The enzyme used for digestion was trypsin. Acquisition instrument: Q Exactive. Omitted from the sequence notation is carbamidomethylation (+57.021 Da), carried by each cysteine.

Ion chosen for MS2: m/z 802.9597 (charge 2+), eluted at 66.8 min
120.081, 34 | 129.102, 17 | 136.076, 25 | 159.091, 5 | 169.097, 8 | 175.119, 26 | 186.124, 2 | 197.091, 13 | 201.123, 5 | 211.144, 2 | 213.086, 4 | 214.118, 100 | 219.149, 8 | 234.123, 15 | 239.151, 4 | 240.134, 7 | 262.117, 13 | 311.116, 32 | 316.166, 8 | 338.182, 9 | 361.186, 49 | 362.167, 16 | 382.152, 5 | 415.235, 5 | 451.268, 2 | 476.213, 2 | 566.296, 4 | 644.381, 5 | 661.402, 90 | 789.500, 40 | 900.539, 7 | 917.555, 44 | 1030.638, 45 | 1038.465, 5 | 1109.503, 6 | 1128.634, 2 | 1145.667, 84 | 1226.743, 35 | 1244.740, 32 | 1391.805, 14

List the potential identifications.
1. VNFVDLQKPLLYR 0.99

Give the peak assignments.
m/z 175.119: y1
m/z 338.182: y2
m/z 451.268: y3
m/z 661.402: y5
m/z 789.500: y6
m/z 917.555: y7
m/z 1030.638: y8
m/z 1145.667: y9
m/z 1244.740: y10
m/z 1391.805: y11
m/z 214.118: b2
m/z 361.186: b3
m/z 644.381: y5-NH3
m/z 1128.634: y9-NH3
m/z 197.091: b2-NH3
m/z 186.124: a2
m/z 211.144: internal PL
m/z 234.123: internal NF-CO
m/z 262.117: internal NF
m/z 476.213: internal NFVD
m/z 120.081: imm. F
m/z 136.076: imm. Y